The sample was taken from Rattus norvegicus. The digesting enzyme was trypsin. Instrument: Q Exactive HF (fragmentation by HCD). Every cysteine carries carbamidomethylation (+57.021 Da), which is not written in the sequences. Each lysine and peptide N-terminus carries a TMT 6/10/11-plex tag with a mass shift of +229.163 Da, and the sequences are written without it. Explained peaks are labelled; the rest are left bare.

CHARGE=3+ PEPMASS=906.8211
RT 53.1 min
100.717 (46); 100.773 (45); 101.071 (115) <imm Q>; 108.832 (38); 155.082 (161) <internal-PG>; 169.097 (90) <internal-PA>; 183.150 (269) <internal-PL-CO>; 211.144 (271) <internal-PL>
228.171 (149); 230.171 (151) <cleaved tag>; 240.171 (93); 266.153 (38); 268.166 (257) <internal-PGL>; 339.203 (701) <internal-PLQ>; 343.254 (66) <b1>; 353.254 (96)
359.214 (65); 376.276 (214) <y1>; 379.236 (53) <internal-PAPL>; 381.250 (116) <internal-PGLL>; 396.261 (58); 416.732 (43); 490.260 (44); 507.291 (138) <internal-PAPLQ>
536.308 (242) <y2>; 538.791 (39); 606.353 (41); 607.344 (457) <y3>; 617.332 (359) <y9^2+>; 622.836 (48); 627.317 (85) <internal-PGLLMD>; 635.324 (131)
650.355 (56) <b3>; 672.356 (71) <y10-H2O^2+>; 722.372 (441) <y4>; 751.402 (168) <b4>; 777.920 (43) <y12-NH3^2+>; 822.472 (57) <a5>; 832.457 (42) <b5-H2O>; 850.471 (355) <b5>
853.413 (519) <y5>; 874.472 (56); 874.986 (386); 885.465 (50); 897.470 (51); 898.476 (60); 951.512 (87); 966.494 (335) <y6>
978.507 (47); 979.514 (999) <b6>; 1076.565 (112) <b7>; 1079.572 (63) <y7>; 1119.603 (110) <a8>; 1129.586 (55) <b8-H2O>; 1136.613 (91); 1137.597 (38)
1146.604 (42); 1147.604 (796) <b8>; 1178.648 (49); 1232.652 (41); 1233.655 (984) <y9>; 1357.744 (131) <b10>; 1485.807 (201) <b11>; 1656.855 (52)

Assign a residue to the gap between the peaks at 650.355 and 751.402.
The peaks are 101.047 apart, matching threonine (T) with residue mass 101.048.

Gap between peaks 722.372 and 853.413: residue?
Observed 131.041, residue mass 131.040, matched to methionine (M).

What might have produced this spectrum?
LFCTVEPAPLQPGLLMDACK - 0.99

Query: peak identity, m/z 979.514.
Peak m/z 979.514 -> b6: the first 6 residues (LFCTVE), charge 1+.

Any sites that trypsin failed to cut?
It has none.

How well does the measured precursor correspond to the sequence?
The expected m/z is 906.8193, making the error +2.0 ppm.

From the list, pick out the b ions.
b1, b3, b4, b5, b6, b7, b8, b10 and b11.